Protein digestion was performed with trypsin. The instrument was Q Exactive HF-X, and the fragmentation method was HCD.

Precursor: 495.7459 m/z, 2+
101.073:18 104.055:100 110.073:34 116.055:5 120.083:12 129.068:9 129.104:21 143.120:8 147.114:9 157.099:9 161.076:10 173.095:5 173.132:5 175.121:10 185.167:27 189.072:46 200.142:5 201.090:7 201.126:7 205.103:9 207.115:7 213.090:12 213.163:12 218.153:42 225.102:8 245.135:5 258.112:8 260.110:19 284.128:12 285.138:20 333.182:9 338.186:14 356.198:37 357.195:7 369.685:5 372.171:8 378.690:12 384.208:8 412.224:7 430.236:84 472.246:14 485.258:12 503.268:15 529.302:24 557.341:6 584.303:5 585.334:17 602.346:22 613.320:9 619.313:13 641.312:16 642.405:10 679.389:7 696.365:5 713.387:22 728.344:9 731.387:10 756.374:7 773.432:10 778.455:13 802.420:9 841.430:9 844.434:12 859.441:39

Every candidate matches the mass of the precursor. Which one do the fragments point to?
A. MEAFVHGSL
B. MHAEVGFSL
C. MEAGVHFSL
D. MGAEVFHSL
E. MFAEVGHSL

The peptide is MGAEVFHSL (D). For the b and y ions, the match counts are 1 for A, 1 for B, 2 for C, 7 for D and 2 for E.

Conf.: confident, 99%
Identified fragments:
104.055 → immonium M
189.072 → b2
859.441 → y8
356.198 → y3
110.073 → immonium H
260.110 → b3
503.268 → y4
338.186 → y3-18
120.083 → immonium F
485.258 → y4-18
161.076 → a2
731.387 → y6
841.430 → y8-18
802.420 → y7
258.112 → internal-GAE
372.171 → internal-FHS
384.208 → internal-VFH
201.126 → y2-18